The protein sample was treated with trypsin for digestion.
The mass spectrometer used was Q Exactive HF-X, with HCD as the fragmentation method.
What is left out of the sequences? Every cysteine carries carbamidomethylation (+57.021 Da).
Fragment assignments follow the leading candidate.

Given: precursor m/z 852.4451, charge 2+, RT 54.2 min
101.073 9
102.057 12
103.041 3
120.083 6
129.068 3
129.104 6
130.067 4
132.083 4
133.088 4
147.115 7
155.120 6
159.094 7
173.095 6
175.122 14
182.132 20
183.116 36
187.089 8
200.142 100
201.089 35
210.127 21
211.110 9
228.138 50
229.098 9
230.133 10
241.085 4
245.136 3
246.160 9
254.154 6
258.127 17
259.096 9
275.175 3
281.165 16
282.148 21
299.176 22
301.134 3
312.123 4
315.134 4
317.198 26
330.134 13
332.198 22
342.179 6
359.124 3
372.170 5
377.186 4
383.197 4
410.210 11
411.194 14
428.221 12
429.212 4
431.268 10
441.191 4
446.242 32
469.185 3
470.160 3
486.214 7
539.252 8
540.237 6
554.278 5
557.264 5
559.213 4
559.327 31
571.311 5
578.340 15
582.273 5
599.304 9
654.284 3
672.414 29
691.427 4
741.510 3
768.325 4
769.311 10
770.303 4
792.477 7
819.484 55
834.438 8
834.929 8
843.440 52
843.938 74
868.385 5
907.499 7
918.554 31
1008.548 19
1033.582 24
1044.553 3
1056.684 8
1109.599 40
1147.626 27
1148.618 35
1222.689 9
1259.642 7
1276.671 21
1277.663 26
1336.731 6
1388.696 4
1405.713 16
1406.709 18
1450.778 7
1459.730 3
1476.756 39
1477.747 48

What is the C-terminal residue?
That is arginine (R).

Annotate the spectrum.
200.142 (a2); 843.938 (prec-NH3^2); 819.484 (y7); 843.440 (prec-H2O^2); 228.138 (b2); 1477.747 (y13+i); 1476.756 (y13); 201.089 (int(AE)); 446.242 (y4); 918.554 (y8); 559.327 (y5); 672.414 (y6); 1147.626 (y10); 317.198 (y3); 1033.582 (y9); 299.176 (b3); 1276.671 (y11); 210.127 (b2-H2O); 282.148 (b3-NH3); 1406.709 (y12+i); 1405.713 (y12); 281.165 (b3-H2O); 411.194 (b4-NH3); 175.122 (y1); 330.134 (int(AEE)); 428.221 (b4); 102.057 (immonium E); 410.210 (b4-H2O); 769.311 (b7-NH3); 259.096 (int(EE)); 246.160 (y2); 211.110 (b2-NH3); 101.073 (a1); 539.252 (b5-H2O); 1259.642 (y11-NH3); 540.237 (b5-NH3); 173.095 (int(AE-CO)); 120.083 (immonium F); 557.264 (b5); 868.385 (b8-NH3); 1388.696 (y12-NH3); 429.212 (y4-NH3); 241.085 (int(EE-H2O)); 768.325 (b7-H2O); 312.123 (int(AEE-H2O)); 359.124 (int(END)); 654.284 (b6-NH3); 1459.730 (y13-NH3)

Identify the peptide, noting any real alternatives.
1) QVAEENDVFLLEAAR - 99%

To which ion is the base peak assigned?
For m/z 200.142, the assignment is a2: the first 2 residues (QV), charge 1+, minus CO.